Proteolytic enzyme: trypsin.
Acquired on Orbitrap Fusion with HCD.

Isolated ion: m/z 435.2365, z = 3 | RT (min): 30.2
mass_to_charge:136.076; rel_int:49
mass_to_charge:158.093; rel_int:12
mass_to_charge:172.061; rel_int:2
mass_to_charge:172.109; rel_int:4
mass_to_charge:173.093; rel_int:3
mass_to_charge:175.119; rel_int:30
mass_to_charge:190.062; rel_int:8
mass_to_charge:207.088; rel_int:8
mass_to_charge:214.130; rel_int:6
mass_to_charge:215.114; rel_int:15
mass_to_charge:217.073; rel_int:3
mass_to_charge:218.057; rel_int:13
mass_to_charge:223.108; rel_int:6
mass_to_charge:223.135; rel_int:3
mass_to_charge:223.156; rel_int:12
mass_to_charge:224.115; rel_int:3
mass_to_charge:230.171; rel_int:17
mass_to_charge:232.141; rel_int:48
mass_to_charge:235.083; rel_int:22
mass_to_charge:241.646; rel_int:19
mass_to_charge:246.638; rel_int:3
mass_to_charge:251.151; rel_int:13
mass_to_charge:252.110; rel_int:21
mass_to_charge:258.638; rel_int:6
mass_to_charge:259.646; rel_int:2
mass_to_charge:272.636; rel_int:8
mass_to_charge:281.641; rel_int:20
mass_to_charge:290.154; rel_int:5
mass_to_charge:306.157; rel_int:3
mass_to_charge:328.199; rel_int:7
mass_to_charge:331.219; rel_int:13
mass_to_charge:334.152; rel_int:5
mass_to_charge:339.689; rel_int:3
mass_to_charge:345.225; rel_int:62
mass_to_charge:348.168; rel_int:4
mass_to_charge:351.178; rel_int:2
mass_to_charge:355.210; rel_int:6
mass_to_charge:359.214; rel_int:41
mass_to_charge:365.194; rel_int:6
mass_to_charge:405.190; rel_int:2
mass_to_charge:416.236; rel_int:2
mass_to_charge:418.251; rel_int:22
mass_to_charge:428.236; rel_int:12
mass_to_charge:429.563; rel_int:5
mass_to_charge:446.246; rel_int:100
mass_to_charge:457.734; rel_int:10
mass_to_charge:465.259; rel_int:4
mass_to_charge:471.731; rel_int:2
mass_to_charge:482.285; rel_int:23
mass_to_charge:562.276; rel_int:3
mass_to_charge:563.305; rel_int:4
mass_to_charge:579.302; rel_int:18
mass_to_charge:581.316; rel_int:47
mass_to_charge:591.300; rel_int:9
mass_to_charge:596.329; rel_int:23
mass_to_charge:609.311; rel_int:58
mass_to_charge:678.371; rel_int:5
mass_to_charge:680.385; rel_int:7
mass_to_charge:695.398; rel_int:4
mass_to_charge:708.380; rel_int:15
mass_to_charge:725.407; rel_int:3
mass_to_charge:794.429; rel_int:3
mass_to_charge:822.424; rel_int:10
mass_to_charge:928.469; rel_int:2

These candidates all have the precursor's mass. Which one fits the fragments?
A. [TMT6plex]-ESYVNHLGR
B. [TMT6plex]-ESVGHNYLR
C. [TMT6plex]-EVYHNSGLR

Option A. Looking at matched b and y ions, we get 12 for A, 3 for B and 3 for C.

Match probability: 99%
Peaks accounted for: 136.076 is immonium Y, 158.093 is y1-NH3, 175.119 is y1, 214.130 is y2-H2O, 215.114 is y2-NH3, 223.156 is internal HL-CO, 224.115 is internal NH-CO, 230.171 is cleaved tag, 232.141 is y2, 241.646 is y4 2+, 251.151 is internal HL, 252.110 is internal NH, 290.154 is y5-NH3 2+, 328.199 is y3-NH3, 331.219 is a1, 339.689 is y6-NH3 2+, 345.225 is y3, 351.178 is internal VNH, 359.214 is b1, 365.194 is internal NHL, 418.251 is a2, 428.236 is b2-H2O, 429.563 is precursor-NH3 3+, 446.246 is b2, 465.259 is y4-NH3, 471.731 is b6-NH3 2+, 482.285 is y4, 579.302 is y5-NH3, 581.316 is a3, 591.300 is b3-H2O, 596.329 is y5, 609.311 is b3, 678.371 is y6-NH3, 680.385 is a4, 695.398 is y6, 708.380 is b4, 794.429 is a5, 822.424 is b5, 928.469 is y8-NH3